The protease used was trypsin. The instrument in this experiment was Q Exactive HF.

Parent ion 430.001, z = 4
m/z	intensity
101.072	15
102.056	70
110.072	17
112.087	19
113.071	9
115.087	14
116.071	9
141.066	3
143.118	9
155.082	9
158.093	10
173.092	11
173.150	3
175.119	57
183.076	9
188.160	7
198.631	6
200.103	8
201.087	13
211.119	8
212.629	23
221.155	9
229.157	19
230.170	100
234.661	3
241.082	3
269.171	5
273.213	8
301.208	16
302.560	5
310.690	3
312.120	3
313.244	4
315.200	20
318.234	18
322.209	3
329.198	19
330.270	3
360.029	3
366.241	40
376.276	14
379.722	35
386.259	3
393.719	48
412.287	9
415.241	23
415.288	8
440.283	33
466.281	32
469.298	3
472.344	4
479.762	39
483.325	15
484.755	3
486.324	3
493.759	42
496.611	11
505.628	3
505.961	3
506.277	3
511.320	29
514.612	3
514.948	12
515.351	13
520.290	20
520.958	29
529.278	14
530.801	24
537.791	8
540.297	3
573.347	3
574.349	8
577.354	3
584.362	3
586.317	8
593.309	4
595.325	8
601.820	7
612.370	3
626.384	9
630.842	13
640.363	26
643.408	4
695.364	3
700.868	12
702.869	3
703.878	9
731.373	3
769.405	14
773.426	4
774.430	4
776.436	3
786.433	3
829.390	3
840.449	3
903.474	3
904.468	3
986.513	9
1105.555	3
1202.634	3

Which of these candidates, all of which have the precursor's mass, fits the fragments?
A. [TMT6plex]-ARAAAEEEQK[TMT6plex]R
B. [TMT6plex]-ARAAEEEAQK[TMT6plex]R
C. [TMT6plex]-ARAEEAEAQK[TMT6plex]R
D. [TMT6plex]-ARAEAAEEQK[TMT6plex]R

(C)
b and y ions matched in the spectrum: 7 for A, 10 for B, 15 for C and 9 for D.

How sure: confident
Peak identities: 101.072: imm(Q); 102.056: imm(E); 112.087: imm(R-NH3); 158.093: y1-NH3; 175.119: y1; 229.157: b2(2+); 230.170: tag ion; 273.213: a1; 301.208: b1; 322.209: y3-NH3(2+); 329.198: b4(2+); 366.241: y4(2+); 393.719: b5(2+); 440.283: b2-NH3; 466.281: y6(2+); 484.755: b7-H2O(2+); 493.759: b7(2+); 511.320: b3-NH3; 515.351: y2-NH3; 529.278: b8(2+); 530.801: y7(2+); 586.317: y8-H2O(2+); 593.309: b9(2+); 595.325: y8(2+); 630.842: y9(2+); 640.363: b4-NH3; 643.408: y3-NH3; 769.405: b5-NH3; 786.433: b5; 840.449: b6-NH3; 986.513: b7